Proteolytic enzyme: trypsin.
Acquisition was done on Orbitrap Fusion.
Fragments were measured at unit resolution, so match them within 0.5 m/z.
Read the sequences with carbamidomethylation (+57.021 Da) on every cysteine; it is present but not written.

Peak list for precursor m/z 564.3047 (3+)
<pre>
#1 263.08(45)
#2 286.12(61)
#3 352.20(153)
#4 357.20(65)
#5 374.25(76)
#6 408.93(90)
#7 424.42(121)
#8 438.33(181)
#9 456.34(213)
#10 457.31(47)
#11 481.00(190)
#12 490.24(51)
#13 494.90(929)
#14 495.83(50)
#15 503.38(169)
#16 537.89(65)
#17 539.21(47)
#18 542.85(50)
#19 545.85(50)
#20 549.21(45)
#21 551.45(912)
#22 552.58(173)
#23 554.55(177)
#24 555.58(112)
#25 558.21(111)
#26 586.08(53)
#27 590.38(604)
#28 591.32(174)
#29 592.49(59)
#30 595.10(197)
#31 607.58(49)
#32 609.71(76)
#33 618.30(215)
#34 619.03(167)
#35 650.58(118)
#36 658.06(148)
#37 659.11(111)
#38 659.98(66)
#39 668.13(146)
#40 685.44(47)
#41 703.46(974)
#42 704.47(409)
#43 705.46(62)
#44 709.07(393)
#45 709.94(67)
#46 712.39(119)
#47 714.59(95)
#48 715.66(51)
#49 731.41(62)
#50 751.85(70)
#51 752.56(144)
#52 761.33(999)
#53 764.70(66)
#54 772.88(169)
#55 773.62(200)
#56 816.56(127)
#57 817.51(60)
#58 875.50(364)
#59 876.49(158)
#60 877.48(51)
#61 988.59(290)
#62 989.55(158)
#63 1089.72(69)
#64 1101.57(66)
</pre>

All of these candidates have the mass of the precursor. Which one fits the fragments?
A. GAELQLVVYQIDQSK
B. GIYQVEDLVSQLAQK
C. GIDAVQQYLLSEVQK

Choice C, GIDAVQQYLLSEVQK. How many b and y ions does each candidate match? 3 for A, 3 for B and 19 for C.

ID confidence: 99%
Fragment annotation: b3+ 286.12, y6++ 352.20, b4+ 357.20, y3+ 374.25, y7++ 408.93, b5-H2O+ or b8++ 438.33, b5+ 456.34, b5+ 13C 457.31, b9++ 494.90, y4+ 503.38, b10++ 551.45, y9++ 554.55, y5+ 590.38, y5+ 13C 591.32, b11++ 595.10, y10++ 618.30, b12-H2O++ 650.58, y11++ 668.13, y6-H2O+ 685.44, y6+ 703.46, y6+ 13C 704.47, b13++ 709.07, b7+ 712.39, y13++ 761.33, b14++ 772.88, y7+ 816.56, b8+ 875.50, b8+ 13C 876.49, b9+ 988.59, b9+ 13C 989.55, b10+ 1101.57